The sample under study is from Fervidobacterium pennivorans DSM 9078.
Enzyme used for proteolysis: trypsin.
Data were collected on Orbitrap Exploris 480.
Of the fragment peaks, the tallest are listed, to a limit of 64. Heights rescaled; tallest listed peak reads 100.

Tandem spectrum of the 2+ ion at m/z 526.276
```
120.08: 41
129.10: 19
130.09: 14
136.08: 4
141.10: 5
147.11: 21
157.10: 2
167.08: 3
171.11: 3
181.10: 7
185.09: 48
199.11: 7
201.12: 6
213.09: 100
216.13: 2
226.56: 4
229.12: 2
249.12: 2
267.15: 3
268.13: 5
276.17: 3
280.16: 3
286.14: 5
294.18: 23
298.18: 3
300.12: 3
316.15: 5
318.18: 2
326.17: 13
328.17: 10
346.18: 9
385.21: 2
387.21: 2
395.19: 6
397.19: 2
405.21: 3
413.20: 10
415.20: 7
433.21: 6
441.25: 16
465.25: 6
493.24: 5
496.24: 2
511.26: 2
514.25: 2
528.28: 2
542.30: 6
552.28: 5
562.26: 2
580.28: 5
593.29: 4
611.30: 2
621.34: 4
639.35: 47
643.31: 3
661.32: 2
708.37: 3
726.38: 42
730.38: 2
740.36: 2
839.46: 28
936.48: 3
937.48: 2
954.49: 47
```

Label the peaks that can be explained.
mz,ion
213.09,b2
185.09,a2
639.35,y5
954.49,y8
726.38,y6
120.08,immonium F
839.46,y7
294.18,y2
147.11,y1
129.10,y1-H2O
441.25,y3
130.09,y1-NH3
326.17,b3
413.20,b4
328.17,int. PTF-H2O
346.18,int. PTF
199.11,int. PT
181.10,int. PT-H2O
201.12,int. IS
433.21,int. SPTF
395.19,b4-H2O
542.30,y4
268.13,int. SPT-H2O
286.14,int. SPT
316.15,int. DIS
493.24,int. PTFF
621.34,y5-H2O
593.29,b6-H2O
708.37,y6-H2O
298.18,a3
171.11,int. PT-CO
276.17,y2-H2O
936.48,y8-H2O
611.30,b6
249.12,int. TF
229.12,int. DI
740.36,b7-H2O
385.21,a4

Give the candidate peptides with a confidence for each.
PDISPTFFK
Estimated confidence: 99%
Not ruled out: -

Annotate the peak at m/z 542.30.
m/z: 542.30 | Ion: y4 | Description: the last 4 residues (TFFK), charge 1+

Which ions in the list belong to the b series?
b2, b3, b4 and b6.

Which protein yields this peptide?
Permease (Ferpe_0594, H9UB31), residues 242 to 250.